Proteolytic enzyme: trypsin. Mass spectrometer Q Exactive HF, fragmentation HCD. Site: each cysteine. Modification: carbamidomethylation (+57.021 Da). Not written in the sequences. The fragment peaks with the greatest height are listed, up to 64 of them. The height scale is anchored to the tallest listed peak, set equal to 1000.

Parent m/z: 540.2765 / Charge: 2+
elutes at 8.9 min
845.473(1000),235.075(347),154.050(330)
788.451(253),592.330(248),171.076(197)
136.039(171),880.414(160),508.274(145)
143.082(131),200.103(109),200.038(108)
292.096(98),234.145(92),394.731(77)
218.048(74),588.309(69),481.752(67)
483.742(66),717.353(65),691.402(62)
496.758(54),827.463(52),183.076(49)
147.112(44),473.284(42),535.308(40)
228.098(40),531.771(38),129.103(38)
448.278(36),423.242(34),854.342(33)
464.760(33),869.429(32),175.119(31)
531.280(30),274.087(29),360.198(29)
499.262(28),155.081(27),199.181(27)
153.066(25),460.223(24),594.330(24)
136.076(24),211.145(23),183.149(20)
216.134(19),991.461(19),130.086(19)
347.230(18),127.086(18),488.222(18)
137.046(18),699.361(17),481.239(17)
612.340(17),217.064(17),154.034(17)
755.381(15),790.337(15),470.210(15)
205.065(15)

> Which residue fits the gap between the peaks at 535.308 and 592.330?
The step is 57.022; glycine (G) has residue mass 57.021 and matches it.

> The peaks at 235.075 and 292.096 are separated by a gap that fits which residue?
They sit 57.021 apart, and that matches glycine (G) (residue mass 57.021).

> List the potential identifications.
SM(ox)GPVGSTLSK
Estimated confidence: secure, 99%

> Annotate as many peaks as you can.
147.11	y1
234.15	y2
347.23	y3
448.28	y4
535.31	y5
592.33	y6
691.40	y7
788.45	y8
394.73	y8++
845.47	y9
423.24	y9++
496.76	y10++
235.08	b2
292.10	b3
488.22	b5
129.10	y1-H2O
130.09	y1-NH3
216.13	y2-H2O
827.46	y9-H2O
464.76	y10-CH4SO++
171.08	b2-CH4SO
217.06	b2-H2O
228.10	b3-CH4SO
274.09	b3-H2O
470.21	b5-H2O
481.24	b6-CH4SO
460.22	a5
508.27	precursor-CH4SO++
127.09	internal-GP-CO
155.08	internal-GP
205.07	internal-M(ox)G

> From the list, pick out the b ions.
b2, b3 and b5.

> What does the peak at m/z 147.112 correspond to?
m/z 147.112 corresponds to y1, i.e. the last residue (K), charge 1+.